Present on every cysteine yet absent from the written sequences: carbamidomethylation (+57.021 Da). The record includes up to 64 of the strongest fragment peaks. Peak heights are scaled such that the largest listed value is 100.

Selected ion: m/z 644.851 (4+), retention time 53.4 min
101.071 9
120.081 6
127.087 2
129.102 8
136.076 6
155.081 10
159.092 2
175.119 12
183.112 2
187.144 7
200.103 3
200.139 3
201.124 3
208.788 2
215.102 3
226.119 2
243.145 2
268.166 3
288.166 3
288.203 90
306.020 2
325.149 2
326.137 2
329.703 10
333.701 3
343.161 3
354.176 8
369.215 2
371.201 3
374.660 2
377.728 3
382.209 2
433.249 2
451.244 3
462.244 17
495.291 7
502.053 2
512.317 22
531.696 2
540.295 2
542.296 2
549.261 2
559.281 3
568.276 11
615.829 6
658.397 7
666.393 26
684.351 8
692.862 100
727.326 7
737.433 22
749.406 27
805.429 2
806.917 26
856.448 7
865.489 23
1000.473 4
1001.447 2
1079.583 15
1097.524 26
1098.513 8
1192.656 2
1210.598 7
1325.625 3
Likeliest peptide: KGVNLPGAQVDLPGLSEQDVRDLR (confidence 0.99)
Molecular formula: C110H186N34O37
Monoisotopic mass: 2575.3718 Da
Explained intensity: 82%
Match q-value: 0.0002
Taxon: Homo sapiens
Measured neutral mass: 2575.375 Da
Identified fragments: 692.862 y12++, 288.203 y2, 749.406 y13++, 806.917 y14++, 666.393 b7, 865.489 b9, 737.433 b8, 512.317 b5, 462.244 y12+++, 1079.583 b11, 175.119 y1, 568.276 int PGAQVD, 155.081 int PG, 329.703 y5++, 101.071 imm Q, 684.351 y12-NH3++, 354.176 int PGAQ, 856.448 y15++, 495.291 b5-NH3, 658.397 y5, 615.829 y10++, 333.701 b7++, 559.281 y9++, 201.124 int LS, 268.166 b3-NH3, 371.201 int DVR, 451.244 y7++, 200.103 int AQ, 215.102 int VD, 343.161 int QVD, 540.295 b11++, 183.112 int LS-H2O, 369.215 b8++, 1192.656 b12, 433.249 b9++, 127.087 int PG-CO, 382.209 b4-NH3, 542.296 y4-NH3, 226.119 int PGA

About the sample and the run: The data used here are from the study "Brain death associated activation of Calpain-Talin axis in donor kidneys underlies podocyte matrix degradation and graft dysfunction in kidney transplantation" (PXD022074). The sample was sourced from Homo sapiens. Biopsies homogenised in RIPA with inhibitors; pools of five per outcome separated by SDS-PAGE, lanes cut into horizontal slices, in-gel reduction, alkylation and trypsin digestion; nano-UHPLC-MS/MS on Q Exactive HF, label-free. The sample: run type: fraction series; material: kidney cortex biopsy, pooled; fraction: gel slice 12. For digestion, trypsin was used. Instrument for these spectra: Q Exactive HF.